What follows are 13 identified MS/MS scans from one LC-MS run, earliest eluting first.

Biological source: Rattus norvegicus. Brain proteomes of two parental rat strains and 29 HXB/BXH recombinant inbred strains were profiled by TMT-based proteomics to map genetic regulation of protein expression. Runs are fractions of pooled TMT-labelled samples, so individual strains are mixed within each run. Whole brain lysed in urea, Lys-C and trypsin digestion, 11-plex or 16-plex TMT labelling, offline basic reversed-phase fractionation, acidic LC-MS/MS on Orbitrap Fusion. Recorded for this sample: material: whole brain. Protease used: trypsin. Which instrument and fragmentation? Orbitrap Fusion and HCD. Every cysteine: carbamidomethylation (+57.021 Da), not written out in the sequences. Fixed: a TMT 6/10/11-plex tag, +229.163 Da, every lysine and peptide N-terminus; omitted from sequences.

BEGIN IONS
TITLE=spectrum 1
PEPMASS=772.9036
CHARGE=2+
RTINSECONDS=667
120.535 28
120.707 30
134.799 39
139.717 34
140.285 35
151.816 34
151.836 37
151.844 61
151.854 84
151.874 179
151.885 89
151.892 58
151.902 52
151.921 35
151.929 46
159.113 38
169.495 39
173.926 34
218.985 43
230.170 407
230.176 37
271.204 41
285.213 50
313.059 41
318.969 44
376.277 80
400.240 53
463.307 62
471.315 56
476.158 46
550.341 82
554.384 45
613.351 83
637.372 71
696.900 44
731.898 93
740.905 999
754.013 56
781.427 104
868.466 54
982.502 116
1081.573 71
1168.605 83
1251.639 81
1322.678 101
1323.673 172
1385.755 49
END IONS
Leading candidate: M(+15.99)SVNSGSSSSK
Chance of being right: 99%
Modified residues: oxidation on M1; Calculated mass: 1543.7918 Da; Error: +0.6 ppm; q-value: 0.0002; From protein: Cohesin subunit SA (Stag1, A0A8I6ADB5); Species: Rattus norvegicus
Identified fragments:
740.905,precursor-CH4SO++
230.170,whole tag
982.502,y8+
781.427,y6+
1168.605,y10+
613.351,b4-CH4SO+
550.341,y3+
376.277,y1+
1081.573,y9+
637.372,y4+
463.307,y2+
868.466,y7+
400.240,b2-CH4SO+

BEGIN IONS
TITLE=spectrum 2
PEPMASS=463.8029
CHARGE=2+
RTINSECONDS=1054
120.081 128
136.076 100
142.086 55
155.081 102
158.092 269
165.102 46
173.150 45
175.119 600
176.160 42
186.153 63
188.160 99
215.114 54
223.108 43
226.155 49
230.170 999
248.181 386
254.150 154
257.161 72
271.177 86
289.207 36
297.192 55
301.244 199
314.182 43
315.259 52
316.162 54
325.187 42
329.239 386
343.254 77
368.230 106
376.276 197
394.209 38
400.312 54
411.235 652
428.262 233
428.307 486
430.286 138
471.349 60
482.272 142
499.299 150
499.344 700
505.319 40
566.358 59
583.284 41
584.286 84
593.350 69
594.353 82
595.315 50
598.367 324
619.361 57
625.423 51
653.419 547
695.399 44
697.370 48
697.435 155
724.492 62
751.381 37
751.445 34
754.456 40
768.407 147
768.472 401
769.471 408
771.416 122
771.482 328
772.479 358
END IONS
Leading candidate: VVAPGVR
Chance of being right: 95%
Modified residues: only the fixed ones; Calculated mass: 925.5912 Da; Error: +0.1 ppm; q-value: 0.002
Identified fragments:
230.170,whole tag
499.344,b3+
411.235,y4-NH3+
175.119,y1+
653.419,b5+
428.307,b2+
329.239,b1+
598.367,y6+
158.092,y1-NH3+
428.262,y4+
301.244,a1+
254.150,int PGV
499.299,y5+
482.272,y5-NH3+
155.081,int PG
257.161,y2-NH3+
471.349,a3+
400.312,a2+
625.423,a5+
314.182,y3-NH3+
325.187,int VAPG

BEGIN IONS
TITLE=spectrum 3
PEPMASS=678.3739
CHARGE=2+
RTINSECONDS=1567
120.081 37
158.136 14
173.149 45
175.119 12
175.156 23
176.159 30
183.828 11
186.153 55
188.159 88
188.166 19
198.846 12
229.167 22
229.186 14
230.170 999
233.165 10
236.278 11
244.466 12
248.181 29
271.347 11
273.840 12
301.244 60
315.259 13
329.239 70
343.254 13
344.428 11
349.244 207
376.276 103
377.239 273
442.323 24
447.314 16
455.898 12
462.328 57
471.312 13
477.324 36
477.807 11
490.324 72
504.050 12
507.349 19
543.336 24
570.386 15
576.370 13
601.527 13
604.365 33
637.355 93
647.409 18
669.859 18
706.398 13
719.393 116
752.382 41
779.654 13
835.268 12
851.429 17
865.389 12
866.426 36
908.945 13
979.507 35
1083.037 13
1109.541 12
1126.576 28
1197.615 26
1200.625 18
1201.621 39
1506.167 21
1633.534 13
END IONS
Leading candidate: FINDCTK
Chance of being right: 99%
Modified residues: only the fixed ones; Calculated mass: 1354.7321 Da; Error: +0.9 ppm; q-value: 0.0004
Identified fragments:
230.170,whole tag
377.239,b1+
349.244,a1+
719.393,b4+
376.276,y1+
637.355,y3+
490.324,b2+
462.328,a2+
752.382,y4+
120.081,Imm-F
477.324,y2+
866.426,y5+
979.507,y6+
604.365,b3+
669.859,precursor-NH3++
576.370,a3+

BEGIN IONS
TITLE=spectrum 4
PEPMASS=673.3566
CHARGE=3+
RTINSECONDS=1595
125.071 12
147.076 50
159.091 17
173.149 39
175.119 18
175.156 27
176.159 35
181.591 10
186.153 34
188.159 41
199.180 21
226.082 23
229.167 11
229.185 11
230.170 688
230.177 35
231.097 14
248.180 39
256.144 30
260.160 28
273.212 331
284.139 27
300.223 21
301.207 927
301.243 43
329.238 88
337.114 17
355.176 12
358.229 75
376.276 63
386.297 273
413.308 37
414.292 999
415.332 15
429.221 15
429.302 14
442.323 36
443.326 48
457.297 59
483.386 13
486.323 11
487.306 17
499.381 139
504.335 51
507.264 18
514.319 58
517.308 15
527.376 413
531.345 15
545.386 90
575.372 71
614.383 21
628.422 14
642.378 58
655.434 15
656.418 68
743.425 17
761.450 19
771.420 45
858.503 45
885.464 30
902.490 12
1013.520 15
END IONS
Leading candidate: QVGQENQM(+15.99)PWAQK
Chance of being right: 90%
Modified residues: oxidation on M8; Calculated mass: 2017.0457 Da; Error: +1.1 ppm; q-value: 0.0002; From protein: Maleylacetoacetate isomerase (Gstz1, P57113); Species: Rattus norvegicus
Identified fragments:
230.170,whole tag
358.229,b1+
575.372,y3+
376.276,y1+
457.297,b2+
642.378,b4+
514.319,b3+
504.335,y2+
771.420,b5+
858.503,y5+
885.464,b6+
614.383,a4+
761.450,y4+
743.425,a5+
159.091,Imm-W
487.306,y2-NH3+
1013.520,b7+
429.302,a2+
486.323,a3+

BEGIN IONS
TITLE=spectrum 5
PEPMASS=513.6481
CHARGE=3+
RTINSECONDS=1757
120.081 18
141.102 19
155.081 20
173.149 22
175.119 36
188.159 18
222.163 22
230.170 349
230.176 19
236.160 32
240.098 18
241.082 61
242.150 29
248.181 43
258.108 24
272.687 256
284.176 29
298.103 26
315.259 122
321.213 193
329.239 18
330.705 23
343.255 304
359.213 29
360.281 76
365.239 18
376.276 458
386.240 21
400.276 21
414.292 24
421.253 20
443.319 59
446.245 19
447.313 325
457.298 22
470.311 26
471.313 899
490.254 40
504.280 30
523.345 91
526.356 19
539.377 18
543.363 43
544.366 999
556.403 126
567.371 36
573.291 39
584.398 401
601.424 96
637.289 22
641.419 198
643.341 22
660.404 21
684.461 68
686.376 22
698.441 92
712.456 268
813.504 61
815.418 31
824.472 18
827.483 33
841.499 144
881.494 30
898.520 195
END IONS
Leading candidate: IQLQEGPPAK
Chance of being right: 99%
Modified residues: only the fixed ones; Calculated mass: 1537.9234 Da; Error: -0.6 ppm; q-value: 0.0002; From protein: Oxysterol-binding protein (Osbpl6, D4A0F3); Species: Rattus norvegicus
Identified fragments:
544.366,y3+
471.313,b2+
376.276,y1+
584.398,b3+
230.170,whole tag
447.313,y2+
343.255,b1+
712.456,b4+
272.687,y3++
641.419,y4+
898.520,b6+
321.213,y4++
841.499,b5+
556.403,a3+
315.259,a1+
698.441,y5+
684.461,a4+
813.504,a5+
443.319,a2+
567.371,b3-NH3+
827.483,y6+
881.494,b6-NH3+
242.150,int QL
258.108,int QE
155.081,int GP
526.356,y3-H2O+
824.472,b5-NH3+
240.098,int QE-H2O

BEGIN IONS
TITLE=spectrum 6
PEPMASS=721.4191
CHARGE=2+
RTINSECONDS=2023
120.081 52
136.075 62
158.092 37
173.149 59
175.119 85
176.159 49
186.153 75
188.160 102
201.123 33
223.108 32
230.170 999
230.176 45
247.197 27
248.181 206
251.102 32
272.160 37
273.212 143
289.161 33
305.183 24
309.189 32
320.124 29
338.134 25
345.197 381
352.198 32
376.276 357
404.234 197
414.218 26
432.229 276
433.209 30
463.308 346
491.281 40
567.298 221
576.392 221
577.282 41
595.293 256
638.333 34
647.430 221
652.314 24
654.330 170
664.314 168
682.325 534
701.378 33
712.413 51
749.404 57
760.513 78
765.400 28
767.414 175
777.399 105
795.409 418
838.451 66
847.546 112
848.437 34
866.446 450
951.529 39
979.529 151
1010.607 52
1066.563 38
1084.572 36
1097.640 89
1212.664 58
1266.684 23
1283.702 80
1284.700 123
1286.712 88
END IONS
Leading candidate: DSYSLALSK
Chance of being right: 99%
Modified residues: only the fixed ones; Calculated mass: 1440.8230 Da; Error: +0.5 ppm; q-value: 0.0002; From protein: Potassium channel subfamily T member 1 (Kcnt1, Q9Z258); Species: Rattus norvegicus
Identified fragments:
230.170,whole tag
682.325,b4+
866.446,b6+
795.409,b5+
345.197,b1+
376.276,y1+
463.308,y2+
432.229,b2+
595.293,b3+
576.392,y3+
567.298,a3+
647.430,y4+
404.234,a2+
767.414,a5+
654.330,a4+
664.314,b4-H2O+
979.529,b7+
847.546,y6+
777.399,b5-H2O+
1097.640,y8+
760.513,y5+
838.451,a6+
136.075,Imm-Y
1010.607,y7+
712.413,precursor-H2O++
577.282,b3-H2O+
951.529,a7+
1066.563,b8+
272.160,int SLA
848.437,b6-H2O+
201.123,int SL
251.102,int SY
223.108,int SY-CO
320.124,int SYS-H2O
414.218,b2-H2O+
338.134,int SYS

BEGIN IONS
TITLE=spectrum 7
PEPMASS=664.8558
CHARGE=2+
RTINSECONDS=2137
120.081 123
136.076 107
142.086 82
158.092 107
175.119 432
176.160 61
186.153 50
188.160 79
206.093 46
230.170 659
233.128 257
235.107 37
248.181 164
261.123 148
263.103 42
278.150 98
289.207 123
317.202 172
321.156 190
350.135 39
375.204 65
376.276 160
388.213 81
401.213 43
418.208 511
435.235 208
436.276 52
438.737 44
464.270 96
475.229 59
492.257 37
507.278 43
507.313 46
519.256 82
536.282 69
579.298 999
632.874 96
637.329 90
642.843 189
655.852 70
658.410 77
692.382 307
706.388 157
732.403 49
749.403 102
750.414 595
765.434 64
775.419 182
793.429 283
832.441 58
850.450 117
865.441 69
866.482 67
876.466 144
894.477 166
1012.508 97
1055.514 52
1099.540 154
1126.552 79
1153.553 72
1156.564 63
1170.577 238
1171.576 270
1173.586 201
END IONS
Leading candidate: SFDLTTPYR
Chance of being right: 99%
Modified residues: only the fixed ones; Calculated mass: 1327.6975 Da; Error: -0.3 ppm; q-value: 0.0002
Identified fragments:
579.298,b3+
230.170,whole tag
750.414,y6+
418.208,y3-NH3+
175.119,y1+
692.382,b4+
793.429,b5+
233.128,int PY-CO
435.235,y3+
321.156,y2-NH3+
775.419,b5-H2O+
317.202,b1+
894.477,b6+
261.123,int PY
876.466,b6-H2O+
289.207,a1+
120.081,Imm-F
158.092,y1-NH3+
136.076,Imm-Y
1012.508,y8+
464.270,b2+
637.329,y5+
519.256,y4-NH3+
655.852,precursor-H2O++
536.282,y4+
865.441,y7+
866.482,a6+
765.434,a5+
436.276,a2+
732.403,y6-H2O+
263.103,int FD
235.107,int FD-CO

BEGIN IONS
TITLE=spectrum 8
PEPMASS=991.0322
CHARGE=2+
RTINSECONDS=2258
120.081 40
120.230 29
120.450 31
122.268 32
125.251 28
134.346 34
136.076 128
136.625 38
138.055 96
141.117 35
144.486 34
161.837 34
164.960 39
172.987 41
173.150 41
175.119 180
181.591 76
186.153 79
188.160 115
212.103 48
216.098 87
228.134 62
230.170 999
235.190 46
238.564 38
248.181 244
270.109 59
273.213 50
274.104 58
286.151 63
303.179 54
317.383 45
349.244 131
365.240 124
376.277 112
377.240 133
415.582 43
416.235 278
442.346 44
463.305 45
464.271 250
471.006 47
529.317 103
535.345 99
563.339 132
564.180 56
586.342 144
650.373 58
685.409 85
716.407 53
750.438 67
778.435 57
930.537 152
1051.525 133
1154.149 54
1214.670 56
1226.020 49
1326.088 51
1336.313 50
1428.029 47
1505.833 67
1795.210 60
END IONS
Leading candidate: FSVSQTGDLTVTNVQR
Chance of being right: 99%
Modified residues: only the fixed ones; Calculated mass: 1980.0479 Da; Error: +1.0 ppm; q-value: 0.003; From protein: Roundabout homolog 1 (Robo1, O55005); Species: Rattus norvegicus
Identified fragments:
230.170,whole tag
464.271,b2+
175.119,y1+
930.537,y8+
1051.525,b8+
377.240,b1+
563.339,b3+
349.244,a1+
535.345,a3+
750.438,a5+
286.151,y2-NH3+
650.373,b4+
274.104,int TGD
778.435,b5+
303.179,y2+
716.407,y6+
120.081,Imm-F

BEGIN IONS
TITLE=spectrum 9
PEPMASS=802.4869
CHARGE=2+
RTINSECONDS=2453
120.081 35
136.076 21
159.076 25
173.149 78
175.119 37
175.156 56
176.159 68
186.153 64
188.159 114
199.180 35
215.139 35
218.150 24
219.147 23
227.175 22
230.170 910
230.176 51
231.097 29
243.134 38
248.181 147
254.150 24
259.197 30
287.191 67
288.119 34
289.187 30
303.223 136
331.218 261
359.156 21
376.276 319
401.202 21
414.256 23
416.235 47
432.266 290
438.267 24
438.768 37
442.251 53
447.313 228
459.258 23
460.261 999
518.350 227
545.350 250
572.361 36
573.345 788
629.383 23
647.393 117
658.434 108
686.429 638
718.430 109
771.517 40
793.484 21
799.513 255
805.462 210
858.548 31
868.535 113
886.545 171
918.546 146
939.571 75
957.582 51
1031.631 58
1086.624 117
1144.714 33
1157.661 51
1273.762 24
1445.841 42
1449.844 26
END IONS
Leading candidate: TELLLSAEAAK
Chance of being right: 99%
Modified residues: only the fixed ones; Calculated mass: 1602.9598 Da; Error: -0.4 ppm; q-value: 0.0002; From protein: Early endosome antigen 1 (Eea1, A0A8I6AIN6); Species: Rattus norvegicus
Identified fragments:
460.261,b2+
230.170,whole tag
573.345,b3+
686.429,b4+
376.276,y1+
432.266,a2+
331.218,b1+
799.513,b5+
545.350,a3+
447.313,y2+
518.350,y3+
805.462,y6+
886.545,b6+
918.546,y7+
303.223,a1+
1086.624,b8+
647.393,y4+
868.535,b6-H2O+
718.430,y5+
658.434,a4+
939.571,b7-H2O+
1031.631,y8+
442.251,b2-H2O+
957.582,b7+
1157.661,b9+
771.517,a5+
243.134,int EL
199.180,int LL-CO
215.139,int EL-CO
288.119,int SAE
1144.714,y9+
858.548,a6+
159.076,int SA
1273.762,y10+
629.383,y4-H2O+
227.175,int LL
359.156,int SAEA
793.484,precursor-H2O++
401.202,int LSAE

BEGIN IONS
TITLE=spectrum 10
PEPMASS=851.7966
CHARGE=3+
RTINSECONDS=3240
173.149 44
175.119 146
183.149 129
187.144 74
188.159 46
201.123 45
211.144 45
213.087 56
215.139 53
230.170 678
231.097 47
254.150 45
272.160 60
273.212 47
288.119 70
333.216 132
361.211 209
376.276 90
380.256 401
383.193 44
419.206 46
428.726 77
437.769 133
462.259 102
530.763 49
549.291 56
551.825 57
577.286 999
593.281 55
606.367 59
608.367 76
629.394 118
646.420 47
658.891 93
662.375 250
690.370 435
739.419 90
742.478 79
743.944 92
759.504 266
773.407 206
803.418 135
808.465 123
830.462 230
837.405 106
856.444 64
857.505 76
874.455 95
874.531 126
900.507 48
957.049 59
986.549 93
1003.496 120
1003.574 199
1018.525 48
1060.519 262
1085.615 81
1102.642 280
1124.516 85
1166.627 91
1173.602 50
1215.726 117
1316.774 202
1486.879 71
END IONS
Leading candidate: MTDIM(+15.99)TEGITIVEDINKR
Chance of being right: 99%
Modified residues: oxidation on M5; Calculated mass: 2552.3596 Da; Error: +3.3 ppm; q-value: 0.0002; From protein: Syntaxin-binding protein 1 (Stxbp1, P61765); Species: Rattus norvegicus
Identified fragments:
577.286,b3+
230.170,whole tag
690.370,b4+
380.256,y4++
1102.642,y7+
759.504,y4+
1060.519,b8-CH4SO+
662.375,a4+
830.462,precursor-CH4SO+++
361.211,b1+
773.407,b5-CH4SO+
1316.774,y9+
1003.574,y6+
175.119,y1+
437.769,y5++
333.216,a1+
874.531,y5+
808.465,y12++
1003.496,b7-CH4SO+
629.394,y3-NH3+
1215.726,y8+
837.405,b5+
462.259,b2+
874.455,b6-CH4SO+
986.549,y6-NH3+
658.891,y9++
743.944,y11++
1124.516,b8+
1085.615,y7-NH3+
742.478,y4-NH3+
608.367,y8++
857.505,y5-NH3+
187.144,int IT-CO
1486.879,y11+
288.119,int TEG
272.160,int GIT
551.825,y7++
213.087,int TE-H2O
549.291,a3+
215.139,int IT
1173.602,b9-CH4SO+
646.420,y3+
231.097,int TE
254.150,int GIT-H2O

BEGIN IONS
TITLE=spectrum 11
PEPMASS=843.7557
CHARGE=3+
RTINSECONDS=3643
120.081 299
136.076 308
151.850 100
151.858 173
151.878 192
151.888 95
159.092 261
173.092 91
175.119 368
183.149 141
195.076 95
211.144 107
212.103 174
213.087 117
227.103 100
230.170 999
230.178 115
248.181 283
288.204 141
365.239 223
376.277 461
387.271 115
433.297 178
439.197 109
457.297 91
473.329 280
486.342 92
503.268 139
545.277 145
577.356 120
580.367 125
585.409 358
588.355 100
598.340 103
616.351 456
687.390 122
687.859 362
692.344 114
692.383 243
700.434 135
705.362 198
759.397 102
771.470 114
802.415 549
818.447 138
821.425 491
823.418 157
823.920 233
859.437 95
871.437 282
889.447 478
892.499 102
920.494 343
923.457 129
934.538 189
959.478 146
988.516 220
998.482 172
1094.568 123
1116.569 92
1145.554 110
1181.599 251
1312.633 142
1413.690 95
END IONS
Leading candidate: GESLADSVQTMSCYADVVVLR
Chance of being right: 99%
Modified residues: only the fixed ones; Calculated mass: 2528.2454 Da; Error: -0.0 ppm; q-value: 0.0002; From protein: Multifunctional protein CAD (Cad, A0A8I5ZMM2); Species: Rattus norvegicus
Identified fragments:
230.170,whole tag
802.415,b6+
889.447,b7+
616.351,b4+
175.119,y1+
585.409,y5+
136.076,Imm-Y
871.437,b7-H2O+
1181.599,y10+
988.516,b8+
934.538,y8+
1312.633,y11+
288.204,y2+
503.268,b3+
700.434,y6+
1094.568,y9+
687.390,b5+
387.271,y3+
771.470,y7+
598.340,b4-H2O+
588.355,a4+
1413.690,y12+
1116.569,b9+
486.342,y4+

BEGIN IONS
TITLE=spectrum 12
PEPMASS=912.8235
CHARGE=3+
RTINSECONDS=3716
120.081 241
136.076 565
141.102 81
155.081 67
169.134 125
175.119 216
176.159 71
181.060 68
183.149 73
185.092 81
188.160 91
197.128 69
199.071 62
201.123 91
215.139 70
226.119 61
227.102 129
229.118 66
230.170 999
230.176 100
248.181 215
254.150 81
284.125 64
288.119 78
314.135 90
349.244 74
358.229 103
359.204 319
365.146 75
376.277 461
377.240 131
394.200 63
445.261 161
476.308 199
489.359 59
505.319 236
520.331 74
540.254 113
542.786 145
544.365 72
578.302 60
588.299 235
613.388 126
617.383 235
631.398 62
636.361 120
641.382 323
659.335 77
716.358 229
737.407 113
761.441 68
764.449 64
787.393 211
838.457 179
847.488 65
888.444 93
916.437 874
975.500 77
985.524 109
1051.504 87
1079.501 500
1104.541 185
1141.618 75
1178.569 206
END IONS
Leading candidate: FVPEGSEEPVLLGELM(+15.99)FPSGK
Chance of being right: 90%
Modified residues: oxidation on M16; Calculated mass: 2735.4498 Da; Error: -0.4 ppm; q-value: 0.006
Identified fragments:
230.170,whole tag
376.277,y1+
120.081,Imm-F
617.383,y4+
476.308,b2+
1104.541,b8+
377.240,b1+
975.500,b7+
520.331,y3+
349.244,a1+
847.488,y6-CH4SO+
764.449,y5+

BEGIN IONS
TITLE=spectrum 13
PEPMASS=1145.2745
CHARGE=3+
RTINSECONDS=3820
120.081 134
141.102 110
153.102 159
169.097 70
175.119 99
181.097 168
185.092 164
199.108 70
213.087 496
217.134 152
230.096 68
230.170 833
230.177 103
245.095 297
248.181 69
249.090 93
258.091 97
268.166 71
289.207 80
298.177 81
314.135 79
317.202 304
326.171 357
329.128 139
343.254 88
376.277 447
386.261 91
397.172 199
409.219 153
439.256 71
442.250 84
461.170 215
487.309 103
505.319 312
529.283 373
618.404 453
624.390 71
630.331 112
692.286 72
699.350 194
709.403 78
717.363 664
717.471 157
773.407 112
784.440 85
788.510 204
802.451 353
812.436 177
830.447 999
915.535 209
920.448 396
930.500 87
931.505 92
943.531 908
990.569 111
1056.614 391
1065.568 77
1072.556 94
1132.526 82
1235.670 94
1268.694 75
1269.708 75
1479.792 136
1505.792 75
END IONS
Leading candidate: SPDTSLLLPDLLPM(+15.99)TDPFGSTSDAVIEK
Chance of being right: 99%
Modified residues: oxidation on M14; Calculated mass: 3432.7992 Da; Error: +0.7 ppm; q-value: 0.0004; From protein: AP2-associated protein kinase 1 (Aak1, P0C1X8); Species: Rattus norvegicus
Identified fragments:
830.447,b6+
943.531,b7+
230.170,whole tag
717.363,b5+
213.087,int PD
618.404,y3+
376.277,y1+
1056.614,b8+
529.283,b3+
326.171,int LPD
802.451,a6+
505.319,y2+
317.202,b1+
245.095,int PM(+15.99)
461.170,int PM(+15.99)TD
915.535,a7+
788.510,y5+
699.350,b5-H2O+
812.436,b6-H2O+
185.092,int PD-CO
717.471,y4+
1479.792,y12+
120.081,Imm-F
630.331,b4+
990.569,y7+
487.309,y2-H2O+
1235.670,y10+
249.090,int M(+15.99)T
386.261,a2+
289.207,a1+
314.135,int PDT
1269.708,b10+ iso1
1268.694,b10+
439.256,int LLPD